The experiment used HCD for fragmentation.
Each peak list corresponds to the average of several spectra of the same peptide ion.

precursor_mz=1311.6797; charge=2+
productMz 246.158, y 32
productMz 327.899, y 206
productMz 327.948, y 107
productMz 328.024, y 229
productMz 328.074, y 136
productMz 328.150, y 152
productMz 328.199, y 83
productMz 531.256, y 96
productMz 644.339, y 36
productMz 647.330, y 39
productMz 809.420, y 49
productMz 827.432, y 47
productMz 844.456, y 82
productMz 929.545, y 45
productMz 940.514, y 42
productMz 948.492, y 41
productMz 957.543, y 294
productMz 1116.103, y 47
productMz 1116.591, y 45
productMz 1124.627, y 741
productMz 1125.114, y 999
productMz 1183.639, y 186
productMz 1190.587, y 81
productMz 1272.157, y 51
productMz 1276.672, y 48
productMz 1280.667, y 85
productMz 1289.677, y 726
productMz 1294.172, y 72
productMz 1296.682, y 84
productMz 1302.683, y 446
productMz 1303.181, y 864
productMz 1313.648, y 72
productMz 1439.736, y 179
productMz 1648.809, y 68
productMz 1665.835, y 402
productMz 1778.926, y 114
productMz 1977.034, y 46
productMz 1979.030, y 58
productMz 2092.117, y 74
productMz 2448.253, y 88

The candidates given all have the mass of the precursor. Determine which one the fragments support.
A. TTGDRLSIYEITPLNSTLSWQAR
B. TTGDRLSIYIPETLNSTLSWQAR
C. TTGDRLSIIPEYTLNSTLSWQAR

The peptide is TTGDRLSIIPEYTLNSTLSWQAR (C). Count of matched b and y ions: 12 for A, 13 for B and 16 for C.

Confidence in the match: very strong, 99%
Fragment matches: 246.158 is y2, 531.256 is b5, 644.339 is b6, 647.330 is y5, 827.432 is b8-NH3, 844.456 is b8, 929.545 is a9, 940.514 is b9-NH3, 948.492 is y8, 957.543 is b9, 1124.627 is y19++, 1125.114 is y19++ isotope, 1183.639 is b11, 1276.672 is y11, 1302.683 is precursor-H2O++, 1303.181 is precursor-NH3++, 1439.736 is y12, 1648.809 is y14-NH3, 1665.835 is y14, 1778.926 is y15, 1979.030 is y17, 2092.117 is y18, 2448.253 is b22